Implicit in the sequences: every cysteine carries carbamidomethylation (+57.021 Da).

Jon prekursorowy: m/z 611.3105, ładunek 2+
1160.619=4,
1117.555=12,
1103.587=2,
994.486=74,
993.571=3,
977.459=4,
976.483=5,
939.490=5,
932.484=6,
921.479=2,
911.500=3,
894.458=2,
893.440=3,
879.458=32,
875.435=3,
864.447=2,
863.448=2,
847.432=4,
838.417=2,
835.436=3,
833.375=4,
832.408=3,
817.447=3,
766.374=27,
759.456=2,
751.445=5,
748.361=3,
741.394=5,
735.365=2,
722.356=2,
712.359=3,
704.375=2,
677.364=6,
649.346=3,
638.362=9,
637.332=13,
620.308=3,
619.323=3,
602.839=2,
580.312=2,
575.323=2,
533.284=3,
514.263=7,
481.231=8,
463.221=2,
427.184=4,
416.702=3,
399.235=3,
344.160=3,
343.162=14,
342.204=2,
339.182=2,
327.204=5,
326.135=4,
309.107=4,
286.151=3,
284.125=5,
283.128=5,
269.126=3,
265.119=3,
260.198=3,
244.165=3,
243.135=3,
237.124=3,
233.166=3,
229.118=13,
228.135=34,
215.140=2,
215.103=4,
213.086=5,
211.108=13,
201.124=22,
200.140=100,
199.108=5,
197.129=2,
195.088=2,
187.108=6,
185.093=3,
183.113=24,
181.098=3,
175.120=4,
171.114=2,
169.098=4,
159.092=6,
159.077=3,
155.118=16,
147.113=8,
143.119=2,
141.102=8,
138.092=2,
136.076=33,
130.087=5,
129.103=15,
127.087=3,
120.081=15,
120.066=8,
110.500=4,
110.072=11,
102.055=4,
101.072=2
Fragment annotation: a2 at 200.14, y8 at 994.49, b2 at 228.14, imm. Y at 136.08, y7 at 879.46, y6 at 766.37, int. LD-CO at 201.12, b3 at 343.16, b2-NH3 at 211.11, y5 at 637.33, int. LD at 229.12, y1 at 120.07, y4 at 481.23, int. DIER at 514.26, y8-H2O at 976.48, b6 at 741.39, int. PT at 199.11, b8 at 939.49, y2 at 283.13, y8-NH3 at 977.46, y1-H2O at 102.06, b3-NH3 at 326.14, y6-H2O at 748.36, int. IE at 243.14, y2-H2O at 265.12, int. IER at 399.24, y5-H2O at 619.32, int. PT-H2O at 181.10, int. ER at 286.15, a8 at 911.50, y5-NH3 at 620.31, int. PT-CO at 171.11, int. IE-CO at 215.14, b8-H2O at 921.48, y4-H2O at 463.22, int. LDI at 342.20
Likeliest peptide: NLDIERPTYT (99%)
Chemical formula: C53H84N14O19; Theoretical neutral mass: 1220.6037 Da; Precursor error: +2.2 ppm; Explained intensity: 61%; Bond coverage: 7 of 9; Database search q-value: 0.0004; Neutral mass: 1220.606 Da; Cleavage: one end was not made by the enzyme; Order not fixed by the main ion series: N1-L2, P7-T8

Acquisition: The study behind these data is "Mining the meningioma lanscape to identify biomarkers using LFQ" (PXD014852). Derived from Homo sapiens. Conditions of this sample: material: brain tumor tissue; clinical group: meningioma. Proteins were digested with trypsin. Instrument and fragmentation method: Q Exactive, HCD.